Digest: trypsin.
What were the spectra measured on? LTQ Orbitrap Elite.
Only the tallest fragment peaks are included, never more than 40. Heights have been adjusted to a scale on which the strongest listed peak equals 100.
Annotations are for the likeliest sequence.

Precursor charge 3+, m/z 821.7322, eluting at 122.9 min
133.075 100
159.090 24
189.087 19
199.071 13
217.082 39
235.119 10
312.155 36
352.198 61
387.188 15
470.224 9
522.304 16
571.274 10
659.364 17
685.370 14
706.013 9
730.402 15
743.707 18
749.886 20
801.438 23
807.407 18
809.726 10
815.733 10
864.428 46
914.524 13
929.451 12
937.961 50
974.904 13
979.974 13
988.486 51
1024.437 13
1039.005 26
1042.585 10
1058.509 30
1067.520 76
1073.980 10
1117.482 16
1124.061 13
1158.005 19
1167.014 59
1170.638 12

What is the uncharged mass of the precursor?
Neutral mass = 3 × (m/z − 1.00728) = 2462.175 Da.

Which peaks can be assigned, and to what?
352.198 -> y3, 522.304 -> y5, 659.364 -> y6, 730.402 -> y7, 801.438 -> y8, 914.524 -> y9, 1042.585 -> y10, 1170.638 -> y11, 685.370 -> y13^2, 749.886 -> y14^2, 807.407 -> y15^2, 864.428 -> y16^2, 937.961 -> y17^2, 988.486 -> y18^2, 1039.005 -> y19^2, 1067.520 -> y20^2, 1124.061 -> y21^2, 217.082 -> b2, 387.188 -> b4, 929.451 -> y17-NH3^2, 979.974 -> y18-NH3^2, 1058.509 -> y20-H2O^2, 199.071 -> b2-H2O, 312.155 -> b3-H2O, 470.224 -> b5-H2O, 571.274 -> b6-H2O, 189.087 -> a2, 815.733 -> prec-H2O^3, 235.119 -> internal PH

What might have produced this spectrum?
DTLGTTFNDEAQQQLAAHGLPHV
Match probability: 99%
Alternative assignments: none in contention

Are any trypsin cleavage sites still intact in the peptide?
The peptide contains none.

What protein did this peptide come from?
GLOBIN domain-containing protein (HPBE_LOCUS26522, A0A183GV03), residues 154 to 176 (shared; other genes: 1).

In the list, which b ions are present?
b2 and b4.